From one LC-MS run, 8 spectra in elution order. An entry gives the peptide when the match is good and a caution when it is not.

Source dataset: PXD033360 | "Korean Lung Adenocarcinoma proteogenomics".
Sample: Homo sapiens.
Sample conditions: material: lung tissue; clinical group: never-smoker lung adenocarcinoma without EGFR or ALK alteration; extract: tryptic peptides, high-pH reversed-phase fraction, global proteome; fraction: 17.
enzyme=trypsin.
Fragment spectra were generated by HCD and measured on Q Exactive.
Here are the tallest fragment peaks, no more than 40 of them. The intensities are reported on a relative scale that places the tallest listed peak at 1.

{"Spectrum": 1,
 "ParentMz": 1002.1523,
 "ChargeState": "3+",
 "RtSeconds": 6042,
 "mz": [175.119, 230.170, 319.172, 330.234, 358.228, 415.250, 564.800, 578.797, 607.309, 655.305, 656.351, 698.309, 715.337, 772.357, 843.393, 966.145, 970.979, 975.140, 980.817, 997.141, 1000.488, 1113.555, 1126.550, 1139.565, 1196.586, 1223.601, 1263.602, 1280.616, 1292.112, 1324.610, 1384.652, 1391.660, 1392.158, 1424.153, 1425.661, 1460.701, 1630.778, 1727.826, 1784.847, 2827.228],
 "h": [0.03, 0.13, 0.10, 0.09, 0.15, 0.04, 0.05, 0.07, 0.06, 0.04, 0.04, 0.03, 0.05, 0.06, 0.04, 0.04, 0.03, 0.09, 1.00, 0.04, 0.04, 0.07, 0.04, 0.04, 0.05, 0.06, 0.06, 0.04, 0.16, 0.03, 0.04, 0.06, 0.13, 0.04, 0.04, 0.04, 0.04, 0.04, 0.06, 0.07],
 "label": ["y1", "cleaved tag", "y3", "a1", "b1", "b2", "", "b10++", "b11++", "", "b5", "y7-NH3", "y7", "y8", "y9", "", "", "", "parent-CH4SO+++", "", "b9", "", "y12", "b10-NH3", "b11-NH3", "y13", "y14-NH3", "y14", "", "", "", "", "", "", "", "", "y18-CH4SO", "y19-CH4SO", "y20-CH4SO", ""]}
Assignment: [TMT6plex]-QGPSGASGERGPP[Oxidation]GPM[Oxidation]GPP[Oxidation]GLAGPP[Oxidation]GESGR [20%] or [TMT6plex]-QGPSGASGERGPP[Oxidation]GP[Oxidation]MGPP[Oxidation]GLAGPP[Oxidation]GESGR [5%] or [TMT6plex]-QGPSGASGERGP[Oxidation]P[Oxidation]GPMGPP[Oxidation]GLAGPP[Oxidation]GESGR [5%]

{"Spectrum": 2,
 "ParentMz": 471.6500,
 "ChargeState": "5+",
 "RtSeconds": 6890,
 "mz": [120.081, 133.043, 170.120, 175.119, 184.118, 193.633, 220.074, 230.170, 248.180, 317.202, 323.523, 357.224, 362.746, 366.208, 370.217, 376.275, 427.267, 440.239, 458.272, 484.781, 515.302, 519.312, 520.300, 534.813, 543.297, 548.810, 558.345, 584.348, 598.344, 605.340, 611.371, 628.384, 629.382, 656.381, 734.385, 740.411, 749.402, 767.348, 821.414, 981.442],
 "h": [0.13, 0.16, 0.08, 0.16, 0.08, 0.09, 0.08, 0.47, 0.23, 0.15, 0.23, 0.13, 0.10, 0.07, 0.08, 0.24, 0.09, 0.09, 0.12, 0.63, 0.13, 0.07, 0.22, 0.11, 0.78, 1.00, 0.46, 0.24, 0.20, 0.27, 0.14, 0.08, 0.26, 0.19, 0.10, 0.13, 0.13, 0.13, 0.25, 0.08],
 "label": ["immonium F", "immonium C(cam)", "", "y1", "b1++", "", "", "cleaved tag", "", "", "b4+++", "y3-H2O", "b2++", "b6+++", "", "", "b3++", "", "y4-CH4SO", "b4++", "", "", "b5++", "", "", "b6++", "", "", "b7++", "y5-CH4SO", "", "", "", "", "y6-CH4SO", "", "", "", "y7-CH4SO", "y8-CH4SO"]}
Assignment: [TMT6plex]-HK[TMT6plex]EDAGVIC[Carbamidomethyl]SEFM[Oxidation]SLR at M+1 [90%]
Backbone bonds with an ion: 8 of 15
Protein match: Scavenger receptor cysteine-rich type 1 protein M130 (CD163, Q86VB7)

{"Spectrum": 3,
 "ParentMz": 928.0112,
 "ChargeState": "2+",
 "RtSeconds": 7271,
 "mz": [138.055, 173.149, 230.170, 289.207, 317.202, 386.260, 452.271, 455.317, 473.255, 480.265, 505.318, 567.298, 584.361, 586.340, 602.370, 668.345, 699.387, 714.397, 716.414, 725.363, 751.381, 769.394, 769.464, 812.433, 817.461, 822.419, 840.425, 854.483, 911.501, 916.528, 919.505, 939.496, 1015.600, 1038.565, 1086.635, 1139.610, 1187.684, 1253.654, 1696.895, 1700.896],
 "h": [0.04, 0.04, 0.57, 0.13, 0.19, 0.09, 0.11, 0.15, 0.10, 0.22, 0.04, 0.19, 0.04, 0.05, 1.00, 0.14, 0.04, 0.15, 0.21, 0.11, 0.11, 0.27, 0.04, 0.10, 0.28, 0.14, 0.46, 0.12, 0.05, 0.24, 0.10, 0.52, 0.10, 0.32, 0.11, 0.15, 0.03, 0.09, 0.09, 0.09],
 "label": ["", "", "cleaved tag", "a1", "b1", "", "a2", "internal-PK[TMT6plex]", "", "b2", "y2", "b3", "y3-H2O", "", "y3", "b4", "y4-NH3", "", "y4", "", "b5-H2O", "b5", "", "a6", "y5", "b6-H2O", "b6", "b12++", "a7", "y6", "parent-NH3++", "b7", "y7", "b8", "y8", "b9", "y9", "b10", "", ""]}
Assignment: [TMT6plex]-SYSTTAVVTNPK[TMT6plex]E [99%]
Backbone bonds with an ion: 12 of 12
Protein match: Transthyretin (TTR, P02766)

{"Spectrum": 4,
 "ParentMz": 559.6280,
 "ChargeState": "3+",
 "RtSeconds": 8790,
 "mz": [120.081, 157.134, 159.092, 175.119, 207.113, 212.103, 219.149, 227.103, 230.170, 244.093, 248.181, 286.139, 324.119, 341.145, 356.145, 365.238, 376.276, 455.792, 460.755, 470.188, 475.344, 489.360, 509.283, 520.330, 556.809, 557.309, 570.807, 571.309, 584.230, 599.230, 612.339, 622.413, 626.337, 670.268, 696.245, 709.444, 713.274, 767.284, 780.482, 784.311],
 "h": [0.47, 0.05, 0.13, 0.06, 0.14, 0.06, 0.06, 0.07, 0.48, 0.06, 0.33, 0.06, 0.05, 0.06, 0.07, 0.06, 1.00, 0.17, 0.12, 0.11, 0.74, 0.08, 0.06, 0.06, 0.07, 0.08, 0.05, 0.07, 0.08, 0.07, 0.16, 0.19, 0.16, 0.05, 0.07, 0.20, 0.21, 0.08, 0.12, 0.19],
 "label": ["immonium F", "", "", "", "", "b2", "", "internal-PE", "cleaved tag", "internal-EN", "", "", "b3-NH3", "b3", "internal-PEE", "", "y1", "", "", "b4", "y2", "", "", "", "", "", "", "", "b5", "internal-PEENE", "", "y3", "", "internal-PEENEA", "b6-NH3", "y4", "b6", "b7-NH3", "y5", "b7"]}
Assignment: NPEENEAIASFVK[TMT6plex] [99%]
Backbone bonds with an ion: 11 of 12

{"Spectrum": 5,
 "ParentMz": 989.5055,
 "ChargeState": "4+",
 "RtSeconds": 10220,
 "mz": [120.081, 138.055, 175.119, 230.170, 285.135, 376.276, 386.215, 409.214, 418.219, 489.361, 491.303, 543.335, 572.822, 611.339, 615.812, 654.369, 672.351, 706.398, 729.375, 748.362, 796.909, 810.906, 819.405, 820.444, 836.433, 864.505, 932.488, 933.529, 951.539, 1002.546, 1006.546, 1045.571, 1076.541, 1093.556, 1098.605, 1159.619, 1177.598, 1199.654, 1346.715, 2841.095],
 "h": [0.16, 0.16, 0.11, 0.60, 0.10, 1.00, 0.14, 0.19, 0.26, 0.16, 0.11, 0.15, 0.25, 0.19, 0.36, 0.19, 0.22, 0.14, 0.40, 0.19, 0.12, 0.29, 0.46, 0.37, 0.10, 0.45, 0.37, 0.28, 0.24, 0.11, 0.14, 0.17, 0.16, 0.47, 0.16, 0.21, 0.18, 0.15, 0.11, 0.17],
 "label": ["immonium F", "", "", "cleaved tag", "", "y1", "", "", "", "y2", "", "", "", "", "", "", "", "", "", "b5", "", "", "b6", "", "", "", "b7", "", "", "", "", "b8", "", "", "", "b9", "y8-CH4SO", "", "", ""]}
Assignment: [TMT6plex]-SSQSEALLNITNNGIHFAPLQTFTDEEM[Oxidation]MIK[TMT6plex] at M+1 [25%] or [TMT6plex]-SSQSEALLNITNN[Deamidated]GIHFAPLQTFTDEEM[Oxidation]MIK[TMT6plex] [10%] or [TMT6plex]-SSQSEALLNITNN[Deamidated]GIHFAPLQTFTDEEMM[Oxidation]IK[TMT6plex] [10%]

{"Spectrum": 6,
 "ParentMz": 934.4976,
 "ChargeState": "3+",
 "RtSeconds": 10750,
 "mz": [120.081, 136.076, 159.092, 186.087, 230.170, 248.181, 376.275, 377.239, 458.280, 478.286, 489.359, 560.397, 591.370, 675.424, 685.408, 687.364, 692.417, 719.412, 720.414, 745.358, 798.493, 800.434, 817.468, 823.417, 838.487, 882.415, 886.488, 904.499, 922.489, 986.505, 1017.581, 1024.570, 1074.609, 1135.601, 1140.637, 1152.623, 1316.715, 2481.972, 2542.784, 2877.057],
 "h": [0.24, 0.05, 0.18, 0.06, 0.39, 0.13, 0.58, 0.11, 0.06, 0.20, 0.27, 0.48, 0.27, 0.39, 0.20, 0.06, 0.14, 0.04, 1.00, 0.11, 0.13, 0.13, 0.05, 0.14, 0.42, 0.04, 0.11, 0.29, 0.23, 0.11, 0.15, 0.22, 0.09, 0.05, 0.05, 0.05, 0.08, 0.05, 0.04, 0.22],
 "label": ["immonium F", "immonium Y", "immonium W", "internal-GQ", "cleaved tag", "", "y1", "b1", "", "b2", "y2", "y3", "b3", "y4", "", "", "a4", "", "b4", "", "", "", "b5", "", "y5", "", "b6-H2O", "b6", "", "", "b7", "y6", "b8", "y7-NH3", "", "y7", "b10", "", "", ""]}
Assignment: [TMT6plex]-FTLEPSLGQNGFQQWYDALK[TMT6plex] at M+1 [99%]
Backbone bonds with an ion: 16 of 19
Protein match: TBC1 domain family member 30 (TBC1D30, Q9Y2I9)

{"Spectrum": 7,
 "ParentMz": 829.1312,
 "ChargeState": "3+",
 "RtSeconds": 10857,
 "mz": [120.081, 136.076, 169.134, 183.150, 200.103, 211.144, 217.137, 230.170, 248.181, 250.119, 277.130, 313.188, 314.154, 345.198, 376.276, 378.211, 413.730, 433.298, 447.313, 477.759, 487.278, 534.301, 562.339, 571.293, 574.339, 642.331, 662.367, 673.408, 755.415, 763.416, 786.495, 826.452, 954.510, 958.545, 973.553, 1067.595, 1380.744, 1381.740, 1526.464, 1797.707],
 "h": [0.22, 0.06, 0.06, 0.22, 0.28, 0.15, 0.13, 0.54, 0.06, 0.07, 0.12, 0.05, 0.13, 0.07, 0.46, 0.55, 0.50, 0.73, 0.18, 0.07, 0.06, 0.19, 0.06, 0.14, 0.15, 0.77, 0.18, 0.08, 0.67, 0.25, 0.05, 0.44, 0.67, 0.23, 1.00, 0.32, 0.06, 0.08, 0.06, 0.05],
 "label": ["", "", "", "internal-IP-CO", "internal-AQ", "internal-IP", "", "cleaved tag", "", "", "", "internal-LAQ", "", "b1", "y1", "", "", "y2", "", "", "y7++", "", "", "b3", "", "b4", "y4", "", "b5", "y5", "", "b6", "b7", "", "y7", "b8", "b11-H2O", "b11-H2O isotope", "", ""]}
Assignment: [TMT6plex]-DPEALAQLMLSIPLTNDGK[TMT6plex] at M+1 [99%]
Backbone bonds with an ion: 12 of 18
Protein match: DCC-interacting protein 13-beta (APPL2, Q8NEU8)

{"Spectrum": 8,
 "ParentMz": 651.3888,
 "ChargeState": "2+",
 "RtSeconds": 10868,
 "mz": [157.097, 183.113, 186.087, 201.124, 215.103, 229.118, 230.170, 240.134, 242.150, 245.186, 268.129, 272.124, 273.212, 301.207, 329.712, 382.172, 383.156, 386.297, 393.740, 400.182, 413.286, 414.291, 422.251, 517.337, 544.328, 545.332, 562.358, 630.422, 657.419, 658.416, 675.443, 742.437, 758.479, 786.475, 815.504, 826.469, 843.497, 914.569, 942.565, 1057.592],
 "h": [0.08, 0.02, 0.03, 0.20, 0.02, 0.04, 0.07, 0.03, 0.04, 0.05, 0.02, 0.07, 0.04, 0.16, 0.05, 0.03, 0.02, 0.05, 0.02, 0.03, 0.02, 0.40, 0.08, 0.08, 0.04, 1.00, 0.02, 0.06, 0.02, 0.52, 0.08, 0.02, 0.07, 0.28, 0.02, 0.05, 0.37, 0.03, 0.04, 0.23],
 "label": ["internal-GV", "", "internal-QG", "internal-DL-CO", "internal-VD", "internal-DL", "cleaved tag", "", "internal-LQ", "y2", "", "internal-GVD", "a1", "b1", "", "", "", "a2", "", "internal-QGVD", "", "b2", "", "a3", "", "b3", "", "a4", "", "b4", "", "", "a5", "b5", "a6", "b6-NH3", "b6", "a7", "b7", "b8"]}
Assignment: [TMT6plex]-ALMLQGVDLL [99%]
Backbone bonds with an ion: 8 of 9
Protein match: 60 kDa heat shock protein, mitochondrial (HSPD1, P10809)